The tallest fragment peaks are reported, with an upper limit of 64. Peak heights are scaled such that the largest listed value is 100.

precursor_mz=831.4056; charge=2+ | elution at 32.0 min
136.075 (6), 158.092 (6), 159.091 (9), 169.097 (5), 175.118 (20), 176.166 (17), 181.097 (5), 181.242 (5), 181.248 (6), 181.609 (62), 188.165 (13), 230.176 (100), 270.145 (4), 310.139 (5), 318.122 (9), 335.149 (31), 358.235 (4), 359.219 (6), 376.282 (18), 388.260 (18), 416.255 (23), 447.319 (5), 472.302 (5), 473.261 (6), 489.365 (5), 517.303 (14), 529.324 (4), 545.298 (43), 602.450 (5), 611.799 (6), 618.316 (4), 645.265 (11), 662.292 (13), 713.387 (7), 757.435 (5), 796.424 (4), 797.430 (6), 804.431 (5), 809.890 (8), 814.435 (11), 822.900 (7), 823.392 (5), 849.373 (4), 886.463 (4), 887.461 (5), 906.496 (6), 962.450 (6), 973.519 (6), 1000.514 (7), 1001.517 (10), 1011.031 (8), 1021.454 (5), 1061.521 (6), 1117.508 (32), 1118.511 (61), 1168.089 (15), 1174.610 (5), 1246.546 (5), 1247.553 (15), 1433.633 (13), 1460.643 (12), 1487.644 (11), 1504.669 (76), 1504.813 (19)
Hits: {"(+229.16)-WEPATWPTEC(+57.02)R": "almost certain, 99%"}
Bond coverage: 7 of 10; Organism: Escherichia coli; Order taken from the database: P3-A4, P7-E9
Explained peaks: y1-NH3 (158.092), W immonium (159.091), y1 (175.118), internal-PAT (270.145), y2-NH3 (318.122), y2 (335.149), a1 (388.260), b1 (416.255), a2 (517.303), b2 (545.298), y5-NH3 (645.265), y5 (662.292), b4 (713.387), b5-H2O (796.424), b5 (814.435), prec-NH3(2+) (822.900), b6 (1000.514), y9 (1117.508), y10 (1246.546)

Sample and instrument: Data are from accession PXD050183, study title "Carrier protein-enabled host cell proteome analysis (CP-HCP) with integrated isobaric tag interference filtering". The sample was sourced from Escherichia coli. Conditions of this sample: strain: DH5-alpha; material: cell lysate digest; medium: LB broth. Peptides were generated by digestion with trypsin. Peptides were fragmented with HCD and the spectra were recorded on Orbitrap Fusion.